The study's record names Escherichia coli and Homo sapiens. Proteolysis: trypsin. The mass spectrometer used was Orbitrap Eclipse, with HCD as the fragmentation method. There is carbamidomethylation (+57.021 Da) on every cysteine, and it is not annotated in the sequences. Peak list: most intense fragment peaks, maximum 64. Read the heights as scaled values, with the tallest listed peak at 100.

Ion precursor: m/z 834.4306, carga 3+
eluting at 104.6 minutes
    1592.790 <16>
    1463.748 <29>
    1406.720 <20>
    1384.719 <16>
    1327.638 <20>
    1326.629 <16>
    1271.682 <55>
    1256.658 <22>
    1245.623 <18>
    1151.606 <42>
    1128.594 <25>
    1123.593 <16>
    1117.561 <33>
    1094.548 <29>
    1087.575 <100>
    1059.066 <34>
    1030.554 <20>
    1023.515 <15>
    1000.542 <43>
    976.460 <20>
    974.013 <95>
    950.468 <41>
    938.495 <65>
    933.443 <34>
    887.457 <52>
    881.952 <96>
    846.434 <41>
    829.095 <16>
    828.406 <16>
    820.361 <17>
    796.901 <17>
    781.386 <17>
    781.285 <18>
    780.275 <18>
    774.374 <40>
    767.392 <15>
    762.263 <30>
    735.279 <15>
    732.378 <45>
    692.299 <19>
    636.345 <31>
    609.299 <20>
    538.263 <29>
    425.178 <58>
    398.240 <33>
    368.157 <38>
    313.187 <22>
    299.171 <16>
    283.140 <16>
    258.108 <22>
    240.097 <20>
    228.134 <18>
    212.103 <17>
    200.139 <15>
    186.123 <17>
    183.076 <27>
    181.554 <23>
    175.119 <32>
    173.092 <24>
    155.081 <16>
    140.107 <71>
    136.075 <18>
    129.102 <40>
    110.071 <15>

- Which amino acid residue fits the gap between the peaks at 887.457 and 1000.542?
  A residue mass of 113.084, that of leucine or isoleucine (L/I), matches the observed gap of 113.085.

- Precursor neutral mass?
  First m/z − 1.00728, then × 3: 2500.270 Da.

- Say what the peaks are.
  136.08 [Y immonium], 175.12 [y1], 692.30 [b5], 774.37 [y6], 820.36 [b6], 887.46 [y7], 933.44 [b7], 1000.54 [y8], 1117.56 [b8], 1128.59 [y9], 1245.62 [b9], 1256.66 [y10], 1384.72 [y11]

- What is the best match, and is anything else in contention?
  1. QRYEDQLK[Propionyl]QQQLLNEENLR, probability 0.90